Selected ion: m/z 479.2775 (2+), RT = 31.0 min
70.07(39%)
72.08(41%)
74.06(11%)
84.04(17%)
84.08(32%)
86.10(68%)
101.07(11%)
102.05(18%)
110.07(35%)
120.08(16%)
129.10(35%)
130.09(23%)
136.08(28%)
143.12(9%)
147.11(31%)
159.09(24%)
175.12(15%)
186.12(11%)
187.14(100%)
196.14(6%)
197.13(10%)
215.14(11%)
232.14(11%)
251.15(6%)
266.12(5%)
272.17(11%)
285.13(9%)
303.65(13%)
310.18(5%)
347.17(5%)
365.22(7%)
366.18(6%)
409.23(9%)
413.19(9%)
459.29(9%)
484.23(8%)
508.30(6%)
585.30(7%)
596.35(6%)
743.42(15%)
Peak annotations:
  147.11 y1 +K
  459.29 y4 +QAL
  596.35 y5 +H
  743.42 y6 +F
  215.14 b2 +TI
  129.10 y1-H2O
  130.09 y1-NH3
  197.13 b2-H2O
  74.06 a1
  187.14 a2
  266.12 internal HQ
  285.13 internal FH
  413.19 internal FHQ
  484.23 internal FHQA
  84.04 imm(Q-NH3)
  84.08 imm(K-NH3)
  86.10 imm(L/I)
  101.07 imm(Q)
  110.07 imm(H)
  120.08 imm(F)
Peptide candidates:
1. TIFHQALK, 98%
Monoisotopic mass: 956.5444 Da
Mass error: -4.1 ppm
Matched intensity: 62%
Cleavages seen: 4 of 7
Protein: Small ribosomal subunit protein uS7m (MRPS7, Q9Y2R9)
Position in protein: 143-150
Neutral mass: 956.540 Da
Residues whose order the peaks leave open: T1-I2, Q5-L7

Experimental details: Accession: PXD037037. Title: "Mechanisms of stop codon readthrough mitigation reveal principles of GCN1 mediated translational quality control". Species in the dataset: Caenorhabditis elegans and Homo sapiens. The proteins underwent trypsin digestion. Instrument: Q Exactive HF, HCD.